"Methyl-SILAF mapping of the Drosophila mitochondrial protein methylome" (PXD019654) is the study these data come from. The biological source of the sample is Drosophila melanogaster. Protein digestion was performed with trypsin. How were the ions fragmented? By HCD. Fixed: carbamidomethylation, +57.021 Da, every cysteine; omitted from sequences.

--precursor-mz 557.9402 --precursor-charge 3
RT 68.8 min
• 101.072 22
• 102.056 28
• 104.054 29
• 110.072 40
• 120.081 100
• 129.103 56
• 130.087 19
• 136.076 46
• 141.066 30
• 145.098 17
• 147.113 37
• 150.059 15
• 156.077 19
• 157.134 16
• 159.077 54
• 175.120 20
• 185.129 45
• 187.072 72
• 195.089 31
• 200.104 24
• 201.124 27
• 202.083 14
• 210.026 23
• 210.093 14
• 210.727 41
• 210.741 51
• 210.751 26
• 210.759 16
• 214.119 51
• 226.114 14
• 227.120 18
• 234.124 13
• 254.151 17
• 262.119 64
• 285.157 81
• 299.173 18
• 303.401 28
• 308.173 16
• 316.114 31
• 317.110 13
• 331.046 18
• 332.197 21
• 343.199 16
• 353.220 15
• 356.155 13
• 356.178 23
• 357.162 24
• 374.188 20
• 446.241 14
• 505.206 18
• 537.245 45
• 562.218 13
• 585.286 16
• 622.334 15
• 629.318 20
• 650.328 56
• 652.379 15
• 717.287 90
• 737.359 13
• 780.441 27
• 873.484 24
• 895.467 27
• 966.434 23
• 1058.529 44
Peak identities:
101.072 → imm(Q)
102.056 → imm(E)
136.076 → imm(Y)
159.077 → a2
175.120 → y1
187.072 → b2
316.114 → b3
585.286 → y10-17^2+
629.318 → y11^2+
652.379 → y5
780.441 → y7
895.467 → y8
1058.529 → y9
Call: GEEVAQYDGAYKVSR (confidence 99%)
Precursor mass error: +5.2 ppm
Backbone bonds with an ion: 8 of 14
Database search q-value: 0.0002
Species: Drosophila melanogaster
Termini: one end was not made by the enzyme
Residues the ladder does not order: G1-E2, A5-Q6, G9-A10, Y11-S14